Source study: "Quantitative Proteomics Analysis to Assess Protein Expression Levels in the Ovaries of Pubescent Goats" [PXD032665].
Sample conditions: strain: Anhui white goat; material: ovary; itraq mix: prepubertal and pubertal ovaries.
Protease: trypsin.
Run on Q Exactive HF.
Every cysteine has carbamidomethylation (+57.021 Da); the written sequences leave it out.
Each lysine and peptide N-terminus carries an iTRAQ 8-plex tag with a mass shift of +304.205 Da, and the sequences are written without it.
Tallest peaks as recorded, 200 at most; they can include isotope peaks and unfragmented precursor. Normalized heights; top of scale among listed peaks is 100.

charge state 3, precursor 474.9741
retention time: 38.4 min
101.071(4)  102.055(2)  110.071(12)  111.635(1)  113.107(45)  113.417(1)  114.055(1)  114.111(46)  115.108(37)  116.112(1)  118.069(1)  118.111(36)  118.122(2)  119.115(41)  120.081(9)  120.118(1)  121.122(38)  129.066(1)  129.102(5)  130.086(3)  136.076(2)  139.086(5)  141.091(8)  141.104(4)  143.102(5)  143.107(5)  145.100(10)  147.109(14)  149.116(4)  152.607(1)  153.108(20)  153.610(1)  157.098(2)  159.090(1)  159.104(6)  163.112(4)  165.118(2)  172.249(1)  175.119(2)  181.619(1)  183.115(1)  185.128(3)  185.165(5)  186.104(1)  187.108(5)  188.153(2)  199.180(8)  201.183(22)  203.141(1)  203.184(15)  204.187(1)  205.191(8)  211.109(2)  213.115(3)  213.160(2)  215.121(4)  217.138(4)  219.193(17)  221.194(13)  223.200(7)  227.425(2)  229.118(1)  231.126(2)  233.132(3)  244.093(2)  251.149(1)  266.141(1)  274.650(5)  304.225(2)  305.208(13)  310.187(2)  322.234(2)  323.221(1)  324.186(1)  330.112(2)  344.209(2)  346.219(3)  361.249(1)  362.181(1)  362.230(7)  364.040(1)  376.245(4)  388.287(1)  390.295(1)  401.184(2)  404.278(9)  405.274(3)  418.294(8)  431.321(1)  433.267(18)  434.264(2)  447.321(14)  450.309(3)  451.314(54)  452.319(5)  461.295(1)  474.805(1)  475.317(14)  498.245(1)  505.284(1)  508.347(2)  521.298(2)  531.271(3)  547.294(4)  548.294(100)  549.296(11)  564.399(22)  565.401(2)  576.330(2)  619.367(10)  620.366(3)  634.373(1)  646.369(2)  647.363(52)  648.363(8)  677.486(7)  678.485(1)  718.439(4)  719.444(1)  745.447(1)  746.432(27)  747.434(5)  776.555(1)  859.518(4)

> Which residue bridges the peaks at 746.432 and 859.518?
Taking the difference yields 113.086, in agreement with leucine or isoleucine (L/I), residue mass 113.084.

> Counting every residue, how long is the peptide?
7 residues in total.

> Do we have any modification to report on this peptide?
No.

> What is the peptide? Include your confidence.
#1 QDVVLIK | 0.99

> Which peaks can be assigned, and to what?
101.071 (immonium Q), 113.107 (reporter ion), 114.111 (reporter ion), 115.108 (reporter ion), 116.112 (reporter ion), 118.111 (reporter ion), 118.122 (reporter ion), 119.115 (reporter ion), 120.118 (reporter ion), 121.122 (reporter ion), 185.165 (internal VL-CO), 213.160 (internal VL), 305.208 (cleaved tag), 405.274 (a1), 433.267 (b1), 451.314 (y1), 452.319 (y1 isotope), 531.271 (b2-NH3), 548.294 (b2), 549.296 (b2 isotope), 564.399 (y2), 565.401 (y2 isotope), 619.367 (a3), 620.366 (a3 isotope), 647.363 (b3), 648.363 (b3 isotope), 677.486 (y3), 678.485 (y3 isotope), 718.439 (a4), 719.444 (a4 isotope), 746.432 (b4), 747.434 (b4 isotope), 776.555 (y4), 859.518 (b5)

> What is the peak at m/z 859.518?
Peak m/z 859.518 -> b5: the first 5 residues (QDVVL), charge 1+.

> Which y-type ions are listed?
y1, y2, y3 and y4.

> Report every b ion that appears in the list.
b1, b2, b3, b4 and b5.